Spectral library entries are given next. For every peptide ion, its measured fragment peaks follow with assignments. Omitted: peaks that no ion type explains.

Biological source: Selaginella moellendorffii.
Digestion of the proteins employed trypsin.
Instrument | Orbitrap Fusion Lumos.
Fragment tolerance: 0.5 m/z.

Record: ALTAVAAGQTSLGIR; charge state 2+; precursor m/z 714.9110
345.31[100] "y3"|458.44[118] "y4"|509.50[98] "b6-H2O"|527.40[119] "b6"|545.48[126] "y5"|598.62[186] "b7"|646.60[179] "y6"|655.69[124] "b8"
705.74[999] "p-H2O 2+"|774.70[245] "y7"|775.74[108] "y7 isotope"|783.73[120] "b9"|831.61[585] "y8"|832.69[212] "y8 isotope"|884.67[250] "b10"|902.75[271] "y9"
971.71[122] "b11"|973.67[211] "y10"|974.71[115] "y10 isotope"|1084.86[154] "b12"|1141.80[110] "b13"|1255.02[204] "b14"
Match confidence: very strong